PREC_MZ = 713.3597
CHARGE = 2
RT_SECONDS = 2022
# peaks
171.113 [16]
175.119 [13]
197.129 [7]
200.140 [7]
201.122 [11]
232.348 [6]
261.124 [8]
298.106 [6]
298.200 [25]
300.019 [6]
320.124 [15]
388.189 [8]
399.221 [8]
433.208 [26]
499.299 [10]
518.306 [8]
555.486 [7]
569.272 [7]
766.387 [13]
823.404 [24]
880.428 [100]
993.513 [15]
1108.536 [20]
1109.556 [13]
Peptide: IGFDIGGGSGTFAAR - 0.99
Elemental formula: C63H96N18O20
Calculated monoisotopic mass: 1424.7048 Da
Intensity explained: 64%
Cleavages seen: 7 of 14
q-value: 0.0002
Neutral mass: 1424.705 Da
Order not shown by the fragments: I1-G2, G8-A14
Assignments: 880.428 y10+ | 433.208 b4+ | 823.404 y9+ | 1108.536 y12+ | 171.113 b2+ | 320.124 int. GFD | 993.513 y11+ | 175.119 y1+ | 766.387 y8+

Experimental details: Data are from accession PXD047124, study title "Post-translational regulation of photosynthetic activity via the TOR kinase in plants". The biological material was derived from Nicotiana benthamiana. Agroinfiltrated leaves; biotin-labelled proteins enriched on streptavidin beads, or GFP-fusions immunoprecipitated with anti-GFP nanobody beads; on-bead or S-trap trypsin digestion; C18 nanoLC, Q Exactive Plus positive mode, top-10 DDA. The sample: material: leaf; treatment: biotin labelling; extract: streptavidin enrichment of biotinylated proteins. Peptides were produced with trypsin as the protease. These are HCD spectra.